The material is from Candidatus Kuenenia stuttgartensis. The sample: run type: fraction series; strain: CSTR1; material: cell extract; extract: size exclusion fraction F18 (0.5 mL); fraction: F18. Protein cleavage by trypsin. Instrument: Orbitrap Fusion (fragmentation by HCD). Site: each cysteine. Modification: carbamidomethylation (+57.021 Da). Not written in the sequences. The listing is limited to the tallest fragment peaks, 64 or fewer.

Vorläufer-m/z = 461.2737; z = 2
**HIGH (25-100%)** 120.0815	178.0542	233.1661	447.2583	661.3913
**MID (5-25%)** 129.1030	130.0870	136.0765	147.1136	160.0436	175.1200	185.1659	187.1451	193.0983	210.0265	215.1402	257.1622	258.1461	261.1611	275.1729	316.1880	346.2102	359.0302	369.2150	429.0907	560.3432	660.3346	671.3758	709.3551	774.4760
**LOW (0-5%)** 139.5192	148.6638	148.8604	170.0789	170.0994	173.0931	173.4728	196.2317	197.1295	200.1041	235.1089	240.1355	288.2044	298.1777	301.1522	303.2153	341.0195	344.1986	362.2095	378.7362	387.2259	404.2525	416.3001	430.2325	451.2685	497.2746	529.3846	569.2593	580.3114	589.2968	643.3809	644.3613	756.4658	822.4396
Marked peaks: 120.0815 -> Imm-F; 129.1030 -> y1-H2O; 130.0870 -> y1-NH3; 147.1136 -> y1; 173.0931 -> internal-TA; 187.1451 -> internal-LT-CO; 197.1295 -> internal-LT-H2O; 200.1041 -> internal-AQ; 215.1402 -> internal-LT; 233.1661 -> a2; 257.1622 -> y2-H2O; 258.1461 -> y2-NH3; 261.1611 -> b2; 275.1729 -> y2; 298.1777 -> internal-TLT-H2O; 301.1522 -> internal-TAQ; 316.1880 -> internal-TLT; 344.1986 -> b3-H2O; 346.2102 -> y3; 362.2095 -> b3; 378.7362 -> y7-H2O(2+); 387.2259 -> internal-TLTA; 430.2325 -> y4-NH3; 447.2583 -> y4; 560.3432 -> y5; 643.3809 -> y6-H2O; 644.3613 -> y6-NH3; 661.3913 -> y6; 756.4658 -> y7-H2O; 774.4760 -> y7
Candidate: FLTLTAQK (99%)
Elemental formula: C43H72N10O12 | Calculated monoisotopic mass: 920.5331 Da | Source protein: Lon protease (lon, Q1PXW3) | Residues: 75-82 | Species: Kuenenia stuttgartiensis | Precursor neutral mass: 920.533 Da | Order taken from the database: none